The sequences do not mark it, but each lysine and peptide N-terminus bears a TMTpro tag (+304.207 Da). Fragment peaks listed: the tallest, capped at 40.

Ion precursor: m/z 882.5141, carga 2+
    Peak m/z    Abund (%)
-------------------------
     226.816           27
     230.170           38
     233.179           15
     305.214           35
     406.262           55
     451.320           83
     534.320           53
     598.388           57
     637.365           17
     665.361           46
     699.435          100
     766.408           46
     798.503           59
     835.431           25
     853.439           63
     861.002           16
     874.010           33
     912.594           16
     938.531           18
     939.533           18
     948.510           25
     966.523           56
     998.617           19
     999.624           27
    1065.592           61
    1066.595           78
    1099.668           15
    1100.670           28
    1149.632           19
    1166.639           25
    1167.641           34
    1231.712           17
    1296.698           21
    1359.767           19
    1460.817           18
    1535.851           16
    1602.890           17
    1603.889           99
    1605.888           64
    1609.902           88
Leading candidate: TQMTSIVTFK
ID confidence: 0.99
Mods: only the fixed ones | Calculated mass: 1763.0148 Da | Mass error: -0.7 ppm | Intensity explained: 63% | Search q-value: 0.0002 | Protein match: FecR protein domain-containing protein (Bd2642, Q6MJX4) | Position in protein: 146-155 | Species: Bdellovibrio bacteriovorus
Annotation: 305.214 (cleaved tag), 406.262 (b1), 451.320 (y1), 534.320 (b2), 598.388 (y2), 637.365 (a3), 665.361 (b3), 699.435 (y3), 766.408 (b4), 798.503 (y4), 835.431 (b5-H2O), 853.439 (b5), 938.531 (a6), 939.533 (a6 isotope), 948.510 (b6-H2O), 966.523 (b6), 998.617 (y6), 1065.592 (b7), 1066.595 (b7 isotope), 1099.668 (y7), 1166.639 (b8), 1167.641 (b8 isotope)

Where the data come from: The sample analysed here came from Bdellovibrio bacteriovorus HD100. Sample details: strain: HD100 and K-12 MG1655; material: cell pellet; genotype: wild type; medium: Ca/HEPES buffer. Digested with trypsin. The spectra were recorded on Orbitrap Fusion Lumos.